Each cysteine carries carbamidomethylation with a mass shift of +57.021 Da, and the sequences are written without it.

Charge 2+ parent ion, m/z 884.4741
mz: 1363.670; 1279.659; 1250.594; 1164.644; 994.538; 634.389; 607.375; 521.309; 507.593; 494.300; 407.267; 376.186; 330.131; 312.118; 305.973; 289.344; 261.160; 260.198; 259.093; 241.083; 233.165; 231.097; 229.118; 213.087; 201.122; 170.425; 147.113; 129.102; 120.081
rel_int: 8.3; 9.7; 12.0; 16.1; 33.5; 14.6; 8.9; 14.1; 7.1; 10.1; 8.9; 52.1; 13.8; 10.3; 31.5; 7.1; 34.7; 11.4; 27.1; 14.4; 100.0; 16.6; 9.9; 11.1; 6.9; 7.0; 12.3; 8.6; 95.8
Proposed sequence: FIDLDGLSCILNFLK
Conf.: very strong
Alternative assignments: none found
Monoisotopic mass: 1766.9277 Da | Error: +3.4 ppm | Backbone bonds with an ion: 10 of 14 | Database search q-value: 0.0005 | From protein: Disheveled-associated activator of morphogenesis 1 (DAAM1, Q9Y4D1) | Taxon: Homo sapiens | Residues whose order the peaks leave open: F1-I2, G6-L7, S8-I10
Marked peaks:
Imm-F	120.081
y1-H2O	129.102
y1	147.113
internal LS	201.122
internal ID	229.118
a2	233.165
y2	260.198
b2	261.160
b3	376.186
y3	407.267
y4	521.309
y5	634.389
y8	994.538
y10	1164.644
y11	1279.659

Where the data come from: The sample is from Homo sapiens. Recorded for this sample: run type: fraction series; material: kidney cortex biopsy, pooled; fraction: gel slice 06. Protein digestion was performed with trypsin. What were the spectra measured on? Q Exactive HF.